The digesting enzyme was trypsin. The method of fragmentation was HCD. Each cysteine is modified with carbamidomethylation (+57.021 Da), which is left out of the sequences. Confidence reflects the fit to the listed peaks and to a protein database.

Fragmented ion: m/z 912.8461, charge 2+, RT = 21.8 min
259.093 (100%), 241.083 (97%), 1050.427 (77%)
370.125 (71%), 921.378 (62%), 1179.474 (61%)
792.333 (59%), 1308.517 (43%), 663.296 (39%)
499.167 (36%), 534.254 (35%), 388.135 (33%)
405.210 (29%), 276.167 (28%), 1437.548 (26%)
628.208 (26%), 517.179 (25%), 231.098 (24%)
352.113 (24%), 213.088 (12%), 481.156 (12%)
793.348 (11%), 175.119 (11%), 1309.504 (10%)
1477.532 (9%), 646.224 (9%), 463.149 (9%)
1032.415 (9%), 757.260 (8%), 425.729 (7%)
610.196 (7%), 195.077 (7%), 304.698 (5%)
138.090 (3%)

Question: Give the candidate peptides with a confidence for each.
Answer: EEEEEEEEEEEETR [99%]

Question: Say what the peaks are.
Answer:
y_1+ 175.119
a_2+ 231.098
b_2-H2O+ 241.083
b_2+ 259.093
y_2+ 276.167
b_3-H2O+ 370.125
b_3+ 388.135
y_3+ 405.210
b_4-H2O+ 499.167
b_4+ 517.179
y_4+ 534.254
b_5-H2O+ 628.208
b_5+ 646.224
y_5+ 663.296
b_6-H2O+ 757.260
y_6+ 792.333
y_7+ 921.378
y_8-H2O+ 1032.415
y_8+ 1050.427
y_9+ 1179.474
y_10+ 1308.517
y_11+ 1437.548

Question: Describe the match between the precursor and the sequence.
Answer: The calculated m/z is 912.8425, so the error is +3.9 ppm.

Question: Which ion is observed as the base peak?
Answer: The peak at m/z 259.093 is assigned to b_2+, which represents the first 2 residues (EE), charge 1+.